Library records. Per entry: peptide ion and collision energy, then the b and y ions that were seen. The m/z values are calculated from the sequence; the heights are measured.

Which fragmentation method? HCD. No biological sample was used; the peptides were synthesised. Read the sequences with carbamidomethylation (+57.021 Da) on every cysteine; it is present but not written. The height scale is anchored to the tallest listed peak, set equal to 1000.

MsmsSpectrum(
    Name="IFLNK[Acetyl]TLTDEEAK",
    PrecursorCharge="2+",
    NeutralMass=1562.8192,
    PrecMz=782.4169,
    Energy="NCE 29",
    ms2=[
    (906.441, 1000, "y8"),
    (261.160, 940, "b2"),
    (1190.590, 800, "y10"),
    (1303.674, 610, "y11"),
    (805.394, 470, "y7"),
    (1076.547, 450, "y9"),
    (692.310, 440, "y6"),
    (652.341, 210, "y11++"),
    (591.262, 180, "y5"),
    (218.150, 170, "y2"),
    (476.235, 140, "y4"),
    (595.799, 140, "y10++"),
    (725.875, 130, "y12++"),
    (374.244, 110, "b3"),
    (538.777, 100, "y9++"),
    (658.392, 100, "b5"),
    (147.113, 90, "y1"),
    (347.193, 90, "y3"),
    (488.287, 80, "b4"),
    (1450.742, 50, "y12"),
    (759.440, 40, "b6"),
    (403.201, 10, "y7++"),
    (872.524, 10, "b7")
]
)

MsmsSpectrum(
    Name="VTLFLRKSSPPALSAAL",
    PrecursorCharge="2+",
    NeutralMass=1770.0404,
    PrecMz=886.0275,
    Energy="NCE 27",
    ms2=[
    (820.480, 1000, "b16++"),
    (784.962, 769, "b15++"),
    (705.927, 692, "b13++"),
    (739.435, 692, "y8"),
    (1032.620, 539, "b9"),
    (749.443, 461, "b14++"),
    (649.385, 308, "b12++"),
    (785.969, 308, "y15++"),
    (201.123, 231, "b2"),
    (203.139, 154, "y2"),
    (730.461, 154, "b6"),
    (826.467, 154, "y9"),
    (945.588, 154, "b8"),
    (1297.763, 154, "b12"),
    (1410.847, 154, "b13"),
    (314.207, 77, "b3"),
    (461.276, 77, "b4"),
    (642.382, 77, "y7")
]
)

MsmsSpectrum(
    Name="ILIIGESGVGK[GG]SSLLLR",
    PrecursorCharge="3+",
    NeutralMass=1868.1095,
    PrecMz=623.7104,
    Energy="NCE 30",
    ms2=[
    (227.175, 1000, "b2"),
    (708.894, 760, "y13++"),
    (765.436, 700, "y14++"),
    (821.978, 500, "y15++"),
    (987.595, 420, "y8"),
    (688.435, 340, "y6"),
    (340.259, 240, "b3"),
    (615.862, 230, "y11++"),
    (601.403, 120, "y5"),
    (175.119, 110, "y1"),
    (1230.716, 100, "y11"),
    (288.203, 90, "y2"),
    (401.287, 90, "y3"),
    (680.383, 90, "y12++"),
    (878.520, 90, "y16++"),
    (1143.684, 90, "y10"),
    (494.301, 80, "y8++"),
    (930.573, 80, "y7"),
    (1416.781, 80, "y13"),
    (572.346, 70, "y10++"),
    (1086.663, 60, "y9"),
    (514.371, 40, "y4"),
    (543.835, 40, "y9++"),
    (465.790, 30, "y7++"),
    (453.344, 10, "b4"),
    (783.461, 10, "b8"),
    (1355.753, 10, "b13"),
    (1359.759, 10, "y12")
]
)

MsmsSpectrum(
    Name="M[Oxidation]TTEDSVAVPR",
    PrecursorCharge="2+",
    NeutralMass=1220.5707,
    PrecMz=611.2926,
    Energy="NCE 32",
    ms2=[
    (973.495, 1000, "y9"),
    (272.172, 680, "y2"),
    (872.447, 650, "y8"),
    (743.405, 640, "y7"),
    (628.378, 530, "y6"),
    (249.090, 500, "b2"),
    (442.277, 450, "y4"),
    (1074.543, 200, "y10"),
    (371.240, 190, "y3"),
    (541.346, 160, "y5"),
    (175.119, 90, "y1")
]
)

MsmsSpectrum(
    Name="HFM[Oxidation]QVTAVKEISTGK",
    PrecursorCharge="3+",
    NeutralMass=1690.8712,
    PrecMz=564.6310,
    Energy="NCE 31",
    ms2=[
    (147.113, 1000, "y1"),
    (634.341, 889, "y6"),
    (762.436, 889, "y7"),
    (777.913, 667, "y14++"),
    (831.382, 611, "b7"),
    (204.134, 556, "y2"),
    (285.135, 556, "b2"),
    (505.298, 500, "y5"),
    (560.229, 500, "b4"),
    (930.450, 444, "b8"),
    (381.721, 389, "y7++"),
    (704.379, 389, "y13++"),
    (932.541, 389, "y9"),
    (1033.589, 389, "y10"),
    (380.676, 333, "b6++"),
    (392.214, 333, "y4"),
    (659.297, 222, "b5"),
    (466.774, 167, "y9++"),
    (517.298, 167, "y10++"),
    (861.504, 167, "y8"),
    (305.182, 111, "y3"),
    (330.152, 111, "b5++"),
    (431.256, 111, "y8++"),
    (594.298, 111, "b10++"),
    (760.345, 111, "b6")
]
)

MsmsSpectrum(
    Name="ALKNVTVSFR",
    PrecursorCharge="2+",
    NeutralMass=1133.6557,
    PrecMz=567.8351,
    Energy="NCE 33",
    ms2=[
    (822.447, 1000, "y7"),
    (475.775, 600, "y8++"),
    (609.336, 500, "y5"),
    (708.404, 380, "y6"),
    (950.542, 240, "y8"),
    (427.266, 120, "b4"),
    (508.288, 110, "y4"),
    (175.119, 100, "y1"),
    (185.128, 80, "b2"),
    (409.219, 80, "y3"),
    (526.335, 70, "b5"),
    (532.317, 70, "y9++"),
    (313.223, 30, "b3"),
    (322.187, 20, "y2")
]
)